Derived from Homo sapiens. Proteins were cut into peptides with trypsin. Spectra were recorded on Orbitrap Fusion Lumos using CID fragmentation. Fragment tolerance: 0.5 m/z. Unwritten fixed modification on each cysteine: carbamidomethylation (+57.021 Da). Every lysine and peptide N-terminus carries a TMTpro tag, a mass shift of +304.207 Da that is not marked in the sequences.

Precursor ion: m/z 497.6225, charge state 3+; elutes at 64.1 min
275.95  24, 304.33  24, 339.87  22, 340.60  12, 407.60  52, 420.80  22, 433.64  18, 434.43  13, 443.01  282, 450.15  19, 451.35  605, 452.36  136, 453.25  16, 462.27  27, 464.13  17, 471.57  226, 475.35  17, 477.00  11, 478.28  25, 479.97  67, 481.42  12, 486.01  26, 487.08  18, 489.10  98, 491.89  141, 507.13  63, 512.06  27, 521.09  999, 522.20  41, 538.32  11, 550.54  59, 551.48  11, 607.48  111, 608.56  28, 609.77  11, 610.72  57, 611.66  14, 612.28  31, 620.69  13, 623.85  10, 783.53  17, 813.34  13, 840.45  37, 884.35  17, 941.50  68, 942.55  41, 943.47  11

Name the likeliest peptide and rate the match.
M(ox)VDFAGVK, probability 99%

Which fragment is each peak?
521.09: b7++
451.35: y1+
443.01: b5++
471.57: b6++
491.89: p-H2O+++
607.48: y3+
941.50: b6+
550.54: y2+
942.55: b6+ isotope
608.56: y3+ isotope
275.95: y2++
304.33: y3++
339.87: y4++
551.48: y2+ isotope

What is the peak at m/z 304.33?
Identity of m/z 304.33: y3++ - the last 3 residues (GVK), charge 2+.

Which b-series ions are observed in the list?
b5, b6 and b7.